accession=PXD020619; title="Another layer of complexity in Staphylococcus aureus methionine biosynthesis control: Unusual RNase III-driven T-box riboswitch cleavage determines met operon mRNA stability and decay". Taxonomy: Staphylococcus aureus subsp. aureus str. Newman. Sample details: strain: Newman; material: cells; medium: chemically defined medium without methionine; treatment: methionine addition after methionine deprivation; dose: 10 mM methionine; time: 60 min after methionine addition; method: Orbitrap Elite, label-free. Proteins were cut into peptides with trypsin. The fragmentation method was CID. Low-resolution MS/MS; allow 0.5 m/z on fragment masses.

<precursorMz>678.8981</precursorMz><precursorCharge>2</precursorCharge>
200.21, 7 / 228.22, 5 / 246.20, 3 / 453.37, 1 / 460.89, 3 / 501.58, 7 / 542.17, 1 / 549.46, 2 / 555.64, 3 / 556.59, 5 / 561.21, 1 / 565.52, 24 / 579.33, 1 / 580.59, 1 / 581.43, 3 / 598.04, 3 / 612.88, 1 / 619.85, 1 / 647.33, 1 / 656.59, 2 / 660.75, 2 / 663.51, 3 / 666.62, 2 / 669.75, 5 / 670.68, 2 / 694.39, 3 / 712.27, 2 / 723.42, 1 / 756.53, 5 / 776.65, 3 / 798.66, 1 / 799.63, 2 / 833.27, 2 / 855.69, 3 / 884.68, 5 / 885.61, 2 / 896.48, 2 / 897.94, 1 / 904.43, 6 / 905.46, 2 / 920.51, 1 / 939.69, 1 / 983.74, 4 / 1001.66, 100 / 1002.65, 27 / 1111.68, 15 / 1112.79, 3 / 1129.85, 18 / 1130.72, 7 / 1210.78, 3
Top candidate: [Carbamidomethyl]-AVKPPIIYGDVK 0.70
Identified fragments: 1001.66: y9+ | 1002.65: y9+ M+1 | 565.52: y10++ | 1129.85: y10+ | 1111.68: b10+ | 1130.72: y10+ M+1 | 200.21: a2+ | 501.58: y9++ | 904.43: y8+ | 983.74: y9-H2O+ | 581.43: y5+ | 246.20: y2+ | 663.51: b6+ | 694.39: y6+ | 776.65: b7+ | 905.46: y8+ M+1 | 939.69: b8+